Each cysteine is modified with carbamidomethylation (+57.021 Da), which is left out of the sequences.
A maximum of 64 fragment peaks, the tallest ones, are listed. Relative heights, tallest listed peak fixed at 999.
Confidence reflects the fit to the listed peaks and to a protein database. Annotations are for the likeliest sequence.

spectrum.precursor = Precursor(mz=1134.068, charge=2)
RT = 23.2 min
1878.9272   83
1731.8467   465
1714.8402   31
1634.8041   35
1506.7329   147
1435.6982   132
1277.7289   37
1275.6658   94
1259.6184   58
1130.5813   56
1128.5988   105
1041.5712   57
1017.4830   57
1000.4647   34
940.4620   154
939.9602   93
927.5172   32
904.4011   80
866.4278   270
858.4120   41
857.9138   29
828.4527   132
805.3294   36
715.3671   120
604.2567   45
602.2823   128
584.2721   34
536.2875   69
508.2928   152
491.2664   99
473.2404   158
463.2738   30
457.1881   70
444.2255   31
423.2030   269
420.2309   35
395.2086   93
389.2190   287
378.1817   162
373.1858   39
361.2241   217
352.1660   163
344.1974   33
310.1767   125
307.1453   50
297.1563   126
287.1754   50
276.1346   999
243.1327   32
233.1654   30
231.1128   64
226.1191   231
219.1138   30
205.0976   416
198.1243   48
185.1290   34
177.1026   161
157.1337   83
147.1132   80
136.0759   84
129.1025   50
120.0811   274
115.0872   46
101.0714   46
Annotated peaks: 101.0714 (immonium Q) | 120.0811 (immonium F) | 129.1025 (y_1-H2O) | 136.0759 (immonium Y) | 147.1132 (y_1) | 157.1337 (int(AI-CO)) | 177.1026 (a_2) | 185.1290 (int(AI)) | 198.1243 (int(PQ-CO)) | 205.0976 (b_2) | 219.1138 (int(FA)) | 226.1191 (int(PQ)) | 243.1327 (int(LE)) | 276.1346 (b_3) | 297.1563 (int(PQA)) | 310.1767 (y_2) | 361.2241 (a_4) | 373.1858 (int(FPQ)) | 389.2190 (b_4) | 444.2255 (int(FPQA)) | 457.1881 (int(PQAC)) | 473.2404 (y_3) | 508.2928 (a_5) | 536.2875 (b_5) | 584.2721 (y_4-H2O) | 602.2823 (y_4) | 604.2567 (int(PQACF)) | 715.3671 (y_5) | 828.4527 (y_6) | 857.9138 (y_14-NH3 2+) | 858.4120 (y_14-NH3 2+ 13C) | 866.4278 (y_14 2+) | 927.5172 (y_7) | 939.9602 (y_15 2+) | 940.4620 (y_15 2+ 13C) | 1041.5712 (y_8) | 1128.5988 (y_9) | 1275.6658 (y_10) | 1435.6982 (y_11) | 1506.7329 (y_12) | 1634.8041 (y_13) | 1731.8467 (y_14) | 1878.9272 (y_15)
Proposed peptide: GFAIFPQACFSNVLLEYYK
Confidence: 0.99
Other possibilities: none
Modifications: only the fixed ones
Chemical formula: C109H155N23O28S
Theoretical neutral mass: 2266.1133 Da
Explained intensity: 80%
Bonds covered: 17 of 18
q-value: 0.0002
Source protein: Gametocyte surface protein P230 (PFS230, P68874)
Measured neutral mass: 2266.121 Da

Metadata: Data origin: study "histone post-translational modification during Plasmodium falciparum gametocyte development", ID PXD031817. Species of origin: Plasmodium falciparum 3D7. Experimental condition: strain: 3D7; material: gametocytes; extract: acid-extracted histones, in-gel digest. The peptides come from proteins digested with trypsin. These spectra were measured on Q Exactive Plus.